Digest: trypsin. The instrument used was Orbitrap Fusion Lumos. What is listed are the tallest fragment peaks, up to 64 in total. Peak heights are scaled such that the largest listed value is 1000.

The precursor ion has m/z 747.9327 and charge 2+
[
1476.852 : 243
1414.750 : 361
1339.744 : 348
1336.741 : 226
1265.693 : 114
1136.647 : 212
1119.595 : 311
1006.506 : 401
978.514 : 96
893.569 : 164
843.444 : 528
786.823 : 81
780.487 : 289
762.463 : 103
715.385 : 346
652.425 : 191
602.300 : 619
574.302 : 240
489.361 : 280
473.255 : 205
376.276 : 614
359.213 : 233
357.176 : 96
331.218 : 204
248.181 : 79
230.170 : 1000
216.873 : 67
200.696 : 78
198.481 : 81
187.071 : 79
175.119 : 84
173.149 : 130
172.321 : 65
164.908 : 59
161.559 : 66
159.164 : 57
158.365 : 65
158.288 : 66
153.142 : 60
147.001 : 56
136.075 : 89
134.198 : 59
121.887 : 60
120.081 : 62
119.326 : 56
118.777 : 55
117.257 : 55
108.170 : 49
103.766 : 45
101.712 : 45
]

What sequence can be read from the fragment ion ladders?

For precursor m/z 747.9327 and charge 2+: neutral mass 1493.851 Da.

Reading the y ions from the C-terminus, with water plus a proton (19.018) as the start:
y1 376.276: +357.258 = K(+229.16)
y2 489.361: +113.085 = L/I
y3 652.425: +163.064 = Y
y4 780.487: +128.062 = Q
y5 893.569: +113.082 = L/I
y7 1136.647: +243.078 = a gap (could be D + Q, or E + N, in either order)
Difference between MH+ and the last y ion: 358.21 = E with the terminal +229.16

b-ion ladder, read starting at the N-terminus, from a single proton (1.007):
b1 359.213: +358.206 = E with the terminal +229.16
b2 473.255: +114.042 = N
b3 602.300: +129.045 = E
b4 715.385: +113.085 = L/I
b5 843.444: +128.059 = Q
b6 1006.506: +163.062 = Y
b7 1119.595: +113.089 = L/I
Beyond the last b ion, up to the whole peptide (MH+, less water): 357.25 = K(+229.16)

Assigned peptide (tmt)-ENELQYLK(tmt), theoretical mass 1493.850 Da. These steps cannot tell L from I.

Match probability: 0.99
Peaks accounted for: cleaved tag = 230.170 | b3 = 602.300 | y1 = 376.276 | b5 = 843.444 | b6 = 1006.506 | b4 = 715.385 | b7 = 1119.595 | y4 = 780.487 | y2 = 489.361 | a3 = 574.302 | b1 = 359.213 | y7 = 1136.647 | b2 = 473.255 | a1 = 331.218 | y3 = 652.425 | y5 = 893.569 | a6 = 978.514 | NEL internal = 357.176 | Imm-Y = 136.075